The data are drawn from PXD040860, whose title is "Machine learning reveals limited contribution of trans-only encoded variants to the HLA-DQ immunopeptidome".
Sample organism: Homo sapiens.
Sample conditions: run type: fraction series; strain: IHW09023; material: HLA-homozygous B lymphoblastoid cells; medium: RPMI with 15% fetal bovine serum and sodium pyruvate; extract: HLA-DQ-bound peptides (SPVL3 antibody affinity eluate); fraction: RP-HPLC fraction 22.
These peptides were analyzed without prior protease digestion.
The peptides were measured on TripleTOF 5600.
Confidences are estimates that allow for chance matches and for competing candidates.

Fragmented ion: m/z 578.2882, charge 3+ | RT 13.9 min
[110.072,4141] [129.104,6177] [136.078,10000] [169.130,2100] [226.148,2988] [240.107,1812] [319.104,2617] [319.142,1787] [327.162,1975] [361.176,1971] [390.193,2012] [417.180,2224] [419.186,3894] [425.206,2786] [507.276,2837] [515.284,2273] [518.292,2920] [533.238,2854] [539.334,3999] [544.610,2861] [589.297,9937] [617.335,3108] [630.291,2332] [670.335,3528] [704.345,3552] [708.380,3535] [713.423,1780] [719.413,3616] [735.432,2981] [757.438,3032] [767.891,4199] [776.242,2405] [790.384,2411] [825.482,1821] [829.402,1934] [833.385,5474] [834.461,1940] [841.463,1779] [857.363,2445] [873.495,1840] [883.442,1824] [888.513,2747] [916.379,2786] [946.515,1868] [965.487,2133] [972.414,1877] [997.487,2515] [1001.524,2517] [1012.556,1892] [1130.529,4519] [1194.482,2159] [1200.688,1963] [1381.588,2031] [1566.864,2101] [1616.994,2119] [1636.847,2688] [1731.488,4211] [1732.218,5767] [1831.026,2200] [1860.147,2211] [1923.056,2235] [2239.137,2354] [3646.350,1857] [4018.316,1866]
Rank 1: TPVIKDVM(+15.99)EDAVEDR
ID confidence: 90%
Alternatives: none
Modifications: oxidation on M8
Chemical formula: C72H121N19O28S
Error: +4.5 ppm
Share of listed intensity explained: 24%
Backbone bonds with an ion: 7 of 14
Source protein: Syntaxin-binding protein 2 (STXBP2, Q15833)
Location: 476-490
Protein's organism: Homo sapiens
Annotation: 419.186 (y3) | 589.297 (y5) | 704.345 (y6) | 833.385 (y7) | 417.180 (y7(2+)) | 1194.482 (y10) | 767.891 (y13(2+)) | 544.610 (y14(3+)) | 539.334 (b5) | 515.284 (b9(2+)) | 735.432 (b7-H2O) | 883.442 (b8-NH3)